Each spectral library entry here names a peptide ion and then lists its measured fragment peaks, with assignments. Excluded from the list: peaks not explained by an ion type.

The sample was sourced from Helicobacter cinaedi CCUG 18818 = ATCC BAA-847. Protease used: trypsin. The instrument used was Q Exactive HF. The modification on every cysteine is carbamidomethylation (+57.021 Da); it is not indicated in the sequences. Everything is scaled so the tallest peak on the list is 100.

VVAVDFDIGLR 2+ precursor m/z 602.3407
```
112.087, 1 (immonium R-17);
120.081, 5 (immonium F);
158.092, 2 (y(1)-17);
171.149, 85 (a(2));
175.119, 13 (y(1));
199.144, 53 (b(2));
201.123, 4 (internal DI-28);
229.118, 6 (internal DI);
263.103, 2 (internal DF);
270.181, 29 (b(3));
271.180, 4 (y(2)-17);
286.139, 7 (internal AVD);
328.198, 4 (y(3)-17);
345.225, 7 (y(3));
378.129, 4 (internal DFD);
433.208, 2 (internal AVDF);
458.308, 53 (y(4));
477.201, 2 (internal VDFD);
573.332, 9 (y(5));
720.404, 35 (y(6));
835.430, 58 (y(7));
934.501, 30 (y(8));
988.504, 2 (y(9)-17);
1005.536, 100 (y(9))
```
Confidence in the match: 99%

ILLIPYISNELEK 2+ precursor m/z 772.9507
```
129.102, 2 (y(1)-18);
147.113, 2 (y(1));
199.180, 38 (a(2));
202.082, 1 (internal SN);
227.175, 100 (b(2));
233.128, 7 (internal PY-28);
244.092, 2 (internal NE);
258.143, 2 (y(2)-18);
261.123, 10 (internal PY);
276.155, 2 (y(2));
331.124, 4 (internal SNE);
340.259, 48 (b(3));
357.175, 3 (internal NEL);
374.207, 6 (internal IPY);
389.239, 3 (y(3));
425.349, 3 (a(4));
444.209, 5 (internal ISNE);
453.343, 2 (b(4));
461.238, 3 (internal PYIS);
518.282, 2 (y(4));
546.783, 7 (y(9)(2+));
632.323, 5 (y(5));
719.357, 14 (y(6));
832.441, 10 (y(7));
995.506, 6 (y(8));
1074.551, 3 (y(9)-18);
1075.540, 3 (y(9)-17);
1092.557, 72 (y(9));
1205.637, 5 (y(10));
1318.723, 3 (y(11))
```
Confidence in the match: 99%

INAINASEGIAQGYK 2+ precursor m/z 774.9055
```
129.102, 5 (y(1)-18);
130.086, 2 (y(1)-17);
136.076, 3 (immonium Y);
147.113, 6 (y(1));
157.134, 7 (internal AI-28);
158.092, 8 (internal NA-28);
185.128, 3 (internal AI);
186.087, 13 (internal NA);
200.103, 3 (internal AQ);
200.139, 5 (a(2));
211.107, 9 (b(2)-17);
228.134, 82 (b(2));
257.125, 2 (internal AQG);
271.176, 2 (a(3));
281.162, 7 (b(3)-18);
282.143, 6 (b(3)-17);
299.171, 100 (b(3));
310.176, 4 (y(2));
349.152, 2 (internal QGY);
367.197, 13 (y(3));
370.209, 4 (internal AINA);
384.260, 6 (a(4));
412.258, 3 (b(4));
413.214, 3 (internal NAIN);
477.246, 5 (y(4)-18);
478.231, 9 (y(4)-17);
495.257, 14 (y(4));
509.275, 3 (b(5)-17);
566.294, 33 (y(5));
679.378, 5 (y(6));
736.400, 28 (y(7));
847.426, 3 (y(8)-18);
865.443, 16 (y(8));
934.458, 2 (y(9)-18);
952.474, 40 (y(9));
1005.497, 3 (y(10)-18);
1023.510, 28 (y(10));
1119.541, 3 (y(11)-18);
1120.533, 10 (y(11)-17);
1137.555, 59 (y(11));
1233.604, 4 (y(12)-17);
1250.639, 13 (y(12));
1321.674, 10 (y(13))
```
Confidence in the match: 99%

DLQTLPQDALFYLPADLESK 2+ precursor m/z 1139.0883
```
101.071, 9 (immonium Q);
129.102, 4 (y(1)-18);
201.123, 17 (a(2));
212.103, 33 (internal QT-18);
226.118, 9 (internal PQ);
229.118, 18 (b(2));
230.112, 10 (internal QT);
234.144, 8 (y(2));
242.150, 7 (internal LQ);
284.124, 8 (internal PAD);
312.156, 5 (internal LES-18);
330.167, 5 (internal LES);
341.146, 19 (internal PQD);
345.176, 5 (y(3)-18);
357.176, 18 (b(3));
363.185, 4 (y(3));
397.208, 6 (internal LPAD);
412.180, 17 (internal PQDA);
440.213, 78 (b(4)-18);
458.224, 33 (b(4));
476.274, 11 (y(4));
525.263, 13 (internal PQDAL);
526.248, 12 (internal PADLE);
543.313, 4 (a(5));
553.297, 17 (b(5)-18);
571.306, 4 (b(5));
591.298, 8 (y(5));
613.278, 5 (internal PADLES);
672.331, 9 (internal PQDALF);
741.377, 7 (y(13)(2+));
759.386, 100 (y(7));
853.935, 4 (y(15)(2+));
872.471, 30 (y(8));
1035.534, 18 (y(9));
1182.603, 20 (y(10));
1295.675, 7 (y(11));
1366.715, 6 (y(12));
1481.743, 5 (y(13));
1706.866, 37 (y(15))
```
Confidence in the match: 99%

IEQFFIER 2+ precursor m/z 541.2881
```
101.071, 16 (immonium Q);
102.055, 9 (immonium E);
120.081, 41 (immonium F);
175.119, 37 (y(1));
215.139, 69 (a(2));
240.098, 14 (internal EQ-18);
243.134, 35 (b(2));
248.139, 7 (internal QF-28);
258.108, 5 (internal EQ);
267.149, 5 (internal FF-28);
276.134, 7 (internal QF);
287.135, 7 (y(2)-17);
295.144, 7 (internal FF);
304.161, 26 (y(2));
371.193, 7 (b(3));
400.216, 7 (y(3)-17);
411.219, 22 (y(6)-18(2+));
417.245, 29 (y(3));
423.202, 5 (internal QFF);
564.313, 50 (y(4));
711.382, 75 (y(5));
821.429, 13 (y(6)-18);
822.417, 30 (y(6)-17);
839.441, 100 (y(6));
950.474, 11 (y(7)-18);
968.484, 52 (y(7))
```
Confidence in the match: 99%

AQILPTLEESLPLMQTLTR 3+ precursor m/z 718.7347
```
102.055, 3 (immonium E);
175.120, 2 (y(1));
183.077, 10 (b(2)-17);
183.149, 11 (internal LP-28);
200.103, 39 (b(2));
211.144, 7 (internal LP);
243.135, 5 (internal LE);
313.187, 28 (b(3));
426.270, 9 (b(4));
441.234, 8 (internal PTLE);
480.270, 14 (y(8)(2+));
490.300, 7 (y(4));
570.273, 9 (internal PTLEE);
618.360, 12 (y(5));
737.454, 4 (b(7));
749.397, 21 (y(6));
862.481, 14 (y(7));
942.504, 6 (y(8)-17);
959.535, 100 (y(8));
1159.644, 8 (y(10))
```
Confidence in the match: 99%